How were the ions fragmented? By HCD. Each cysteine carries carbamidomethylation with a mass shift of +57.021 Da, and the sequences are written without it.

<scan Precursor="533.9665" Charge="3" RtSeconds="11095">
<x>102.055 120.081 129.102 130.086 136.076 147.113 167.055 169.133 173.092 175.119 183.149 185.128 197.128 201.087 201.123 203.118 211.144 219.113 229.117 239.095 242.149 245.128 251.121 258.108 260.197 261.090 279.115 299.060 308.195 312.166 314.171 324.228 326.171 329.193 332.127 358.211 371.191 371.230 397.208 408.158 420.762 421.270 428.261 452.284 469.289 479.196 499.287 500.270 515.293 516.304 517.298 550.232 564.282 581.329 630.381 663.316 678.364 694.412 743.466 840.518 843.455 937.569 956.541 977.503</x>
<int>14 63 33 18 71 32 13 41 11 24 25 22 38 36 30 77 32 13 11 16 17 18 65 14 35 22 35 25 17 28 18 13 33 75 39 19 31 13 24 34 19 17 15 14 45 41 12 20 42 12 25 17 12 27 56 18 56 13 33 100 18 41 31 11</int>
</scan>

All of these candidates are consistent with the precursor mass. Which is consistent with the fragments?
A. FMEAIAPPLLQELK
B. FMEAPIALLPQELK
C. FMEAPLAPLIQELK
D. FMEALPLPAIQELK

Select A (FMEAIAPPLLQELK). Matched b and y fragment ions: 13 for A, 8 for B, 10 for C and 7 for D.

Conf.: 99%
Peaks accounted for: 102.055 is E immonium | 120.081 is F immonium | 129.102 is y_1-H2O | 130.086 is y_1-NH3 | 147.113 is y_1 | 251.121 is a_2 | 260.197 is y_2 | 279.115 is b_2 | 308.195 is internal-PPL | 314.171 is internal-EAI | 324.228 is internal-PLL | 332.127 is internal-MEA | 371.191 is internal-LQE | 371.230 is y_3-H2O | 408.158 is b_3 | 420.762 is y_7^2+ | 452.284 is internal-PLLQ | 469.289 is y_8^2+ | 479.196 is b_4 | 499.287 is y_4-H2O | 500.270 is y_4-NH3 | 517.298 is y_4 | 581.329 is internal-PLLQE | 630.381 is y_5 | 663.316 is b_6 | 694.412 is internal-PLLQEL | 743.466 is y_6 | 840.518 is y_7 | 937.569 is y_8